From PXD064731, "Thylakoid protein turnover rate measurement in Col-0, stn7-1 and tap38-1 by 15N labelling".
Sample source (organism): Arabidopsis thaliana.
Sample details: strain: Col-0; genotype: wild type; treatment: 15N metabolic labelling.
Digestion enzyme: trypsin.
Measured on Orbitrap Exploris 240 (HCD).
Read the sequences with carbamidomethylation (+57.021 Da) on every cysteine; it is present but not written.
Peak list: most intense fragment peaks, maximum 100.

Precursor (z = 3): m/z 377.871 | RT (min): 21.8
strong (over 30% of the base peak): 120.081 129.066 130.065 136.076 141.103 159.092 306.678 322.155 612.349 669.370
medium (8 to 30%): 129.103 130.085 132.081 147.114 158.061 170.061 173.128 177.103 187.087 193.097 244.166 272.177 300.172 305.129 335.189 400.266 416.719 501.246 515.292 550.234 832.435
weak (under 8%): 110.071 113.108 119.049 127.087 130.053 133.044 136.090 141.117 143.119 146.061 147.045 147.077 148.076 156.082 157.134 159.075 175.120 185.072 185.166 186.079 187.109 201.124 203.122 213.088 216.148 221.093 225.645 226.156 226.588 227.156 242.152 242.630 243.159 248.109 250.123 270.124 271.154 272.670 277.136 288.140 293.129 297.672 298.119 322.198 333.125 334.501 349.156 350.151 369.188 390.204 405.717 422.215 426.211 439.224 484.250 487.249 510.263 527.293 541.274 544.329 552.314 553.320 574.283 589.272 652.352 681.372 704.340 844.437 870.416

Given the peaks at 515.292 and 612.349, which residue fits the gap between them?
The gap equals 97.057 and corresponds to proline (P), which has a residue mass of 97.053.

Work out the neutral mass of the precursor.
That works out to 1130.591 Da: (m/z − 1.00728) × 3.

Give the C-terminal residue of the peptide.
That is lysine (K).

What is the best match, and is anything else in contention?
IWYGPDRPK
Estimated confidence: 99%

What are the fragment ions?
147.114,y1
244.166,y2
400.266,y3
515.292,y4
612.349,y5
306.678,y5(2+)
669.370,y6
335.189,y6(2+)
832.435,y7
416.719,y7(2+)
300.172,b2
129.103,y1-H2O
130.085,y1-NH3
226.156,y2-H2O
297.672,y5-H2O(2+)
501.246,y8-NH3(2+)
484.250,b8-H2O(2+)
272.177,a2
193.097,internal-YG-CO
213.088,internal-PD
221.093,internal-YG
322.155,internal-WY-CO
350.151,internal-WY
369.188,internal-PDR
426.211,internal-GPDR
136.076,imm. Y
159.092,imm. W

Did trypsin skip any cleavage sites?
It has none.

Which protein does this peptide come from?
Chlorophyll a-b binding protein 2.4, chloroplastic (LHCB2.4, Q9XF87), residues 49 to 57 (not unique: other genes encoding it, 8).